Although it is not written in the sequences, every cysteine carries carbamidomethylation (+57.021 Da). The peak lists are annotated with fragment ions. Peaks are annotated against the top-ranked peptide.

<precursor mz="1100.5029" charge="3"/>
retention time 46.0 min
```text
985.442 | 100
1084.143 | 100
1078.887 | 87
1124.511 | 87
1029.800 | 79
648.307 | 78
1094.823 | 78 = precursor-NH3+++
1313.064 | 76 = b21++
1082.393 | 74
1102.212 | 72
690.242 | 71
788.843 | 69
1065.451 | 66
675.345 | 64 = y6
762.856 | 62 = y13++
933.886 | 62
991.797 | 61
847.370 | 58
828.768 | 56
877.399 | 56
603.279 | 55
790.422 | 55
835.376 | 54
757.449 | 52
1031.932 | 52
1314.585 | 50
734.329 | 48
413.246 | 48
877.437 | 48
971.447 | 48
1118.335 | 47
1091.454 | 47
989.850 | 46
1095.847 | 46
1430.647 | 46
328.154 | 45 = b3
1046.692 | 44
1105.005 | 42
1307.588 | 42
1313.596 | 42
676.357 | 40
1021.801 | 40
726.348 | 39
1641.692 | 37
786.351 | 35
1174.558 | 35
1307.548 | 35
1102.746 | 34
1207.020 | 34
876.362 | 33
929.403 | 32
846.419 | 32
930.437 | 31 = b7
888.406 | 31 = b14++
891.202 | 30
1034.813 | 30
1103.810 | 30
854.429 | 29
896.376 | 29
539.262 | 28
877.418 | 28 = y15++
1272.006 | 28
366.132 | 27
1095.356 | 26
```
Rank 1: AQQLYYYKDEEDTKPQGCMYLPGCTIK
ID confidence: 60%
Runners-up: other - 40%

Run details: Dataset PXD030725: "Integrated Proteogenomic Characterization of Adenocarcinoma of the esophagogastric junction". Origin (species): Homo sapiens. Conditions of this sample: material: esophagogastric junction tissue. Enzyme: trypsin. Run on autoflex.